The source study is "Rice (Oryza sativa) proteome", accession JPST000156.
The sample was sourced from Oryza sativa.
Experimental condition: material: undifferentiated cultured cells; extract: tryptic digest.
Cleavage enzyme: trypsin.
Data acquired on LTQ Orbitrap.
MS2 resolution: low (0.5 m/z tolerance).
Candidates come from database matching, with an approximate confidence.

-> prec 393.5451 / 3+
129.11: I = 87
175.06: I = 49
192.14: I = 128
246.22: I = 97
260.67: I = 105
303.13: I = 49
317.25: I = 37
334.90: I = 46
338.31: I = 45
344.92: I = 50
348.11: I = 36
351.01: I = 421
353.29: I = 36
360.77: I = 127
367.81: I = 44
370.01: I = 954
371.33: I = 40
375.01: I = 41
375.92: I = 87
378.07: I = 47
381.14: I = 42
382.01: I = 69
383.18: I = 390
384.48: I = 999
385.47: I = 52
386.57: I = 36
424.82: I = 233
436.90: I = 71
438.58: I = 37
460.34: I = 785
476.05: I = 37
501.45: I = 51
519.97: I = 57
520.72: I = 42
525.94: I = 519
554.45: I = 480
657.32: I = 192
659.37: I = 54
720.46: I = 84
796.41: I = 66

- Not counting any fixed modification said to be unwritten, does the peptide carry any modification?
  The answer is no.

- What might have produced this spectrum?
  AGMAKSIHHAR
Posterior probability: 99%
Close rivals: nothing close

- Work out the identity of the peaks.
  175.06  y1
246.22  y2
383.18  y3
192.14  y3++
260.67  y4++
317.25  y5++
720.46  y6
360.77  y6++
424.82  y7++
460.34  y8++
525.94  y9++
351.01  y9+++
554.45  y10++
370.01  y10+++
129.11  b2
659.37  b7
796.41  b8
303.13  a4

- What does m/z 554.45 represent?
  What appears at m/z 554.45 is y10++, namely the last 10 residues (GMAKSIHHAR), charge 2+.

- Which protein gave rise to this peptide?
  30S ribosomal protein S4, chloroplastic (Os11g0602500, A0A0P0Y445), residues 132 to 142; the same sequence is also encoded elsewhere (other genes: 4).